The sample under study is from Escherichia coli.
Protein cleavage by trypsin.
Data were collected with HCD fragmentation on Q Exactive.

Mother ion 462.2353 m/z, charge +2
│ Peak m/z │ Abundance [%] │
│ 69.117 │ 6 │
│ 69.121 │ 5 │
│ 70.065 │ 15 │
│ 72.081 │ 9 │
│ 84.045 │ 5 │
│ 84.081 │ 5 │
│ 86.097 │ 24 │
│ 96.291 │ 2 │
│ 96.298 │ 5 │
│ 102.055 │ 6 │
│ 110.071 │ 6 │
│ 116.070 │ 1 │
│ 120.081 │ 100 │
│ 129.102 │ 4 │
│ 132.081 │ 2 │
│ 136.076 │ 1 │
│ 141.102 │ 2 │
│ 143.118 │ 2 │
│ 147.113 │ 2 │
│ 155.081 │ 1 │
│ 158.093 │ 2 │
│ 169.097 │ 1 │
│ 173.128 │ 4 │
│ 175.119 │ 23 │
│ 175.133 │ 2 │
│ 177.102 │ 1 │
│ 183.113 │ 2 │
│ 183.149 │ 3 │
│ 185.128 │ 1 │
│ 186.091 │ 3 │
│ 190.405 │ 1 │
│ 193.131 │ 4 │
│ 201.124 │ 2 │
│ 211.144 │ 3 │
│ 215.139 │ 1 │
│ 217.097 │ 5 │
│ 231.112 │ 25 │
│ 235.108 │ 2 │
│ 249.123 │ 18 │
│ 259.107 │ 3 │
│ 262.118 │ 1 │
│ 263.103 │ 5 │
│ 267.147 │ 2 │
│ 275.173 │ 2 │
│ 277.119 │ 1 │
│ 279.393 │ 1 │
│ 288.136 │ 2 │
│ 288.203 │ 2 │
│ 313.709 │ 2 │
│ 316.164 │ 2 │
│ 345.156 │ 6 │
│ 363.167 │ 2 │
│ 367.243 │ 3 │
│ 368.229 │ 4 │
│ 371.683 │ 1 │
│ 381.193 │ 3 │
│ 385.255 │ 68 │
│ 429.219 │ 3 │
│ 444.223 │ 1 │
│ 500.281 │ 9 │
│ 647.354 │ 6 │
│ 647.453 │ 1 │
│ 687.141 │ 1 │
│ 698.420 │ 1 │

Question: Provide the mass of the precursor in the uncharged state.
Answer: Result 922.456 Da; calc: (m/z − 1.00728) × 2.

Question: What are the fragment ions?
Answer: 175.119 = y(1), 288.203 = y(2), 385.255 = y(3), 500.281 = y(4), 647.354 = y(5), 277.119 = b(2), 158.093 = y(1)-NH3, 367.243 = y(3)-H2O, 368.229 = y(3)-NH3, 259.107 = b(2)-H2O, 102.055 = a(1), 249.123 = a(2), 183.149 = int. PL-CO, 211.144 = int. PL, 235.108 = int. FD-CO, 263.103 = int. FD, 70.065 = imm. P, 84.045 = imm. E-H2O, 86.097 = imm. L/I, 120.081 = imm. F

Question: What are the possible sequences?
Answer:
1. EFFDPLR - 98%

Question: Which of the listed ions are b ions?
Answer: b2.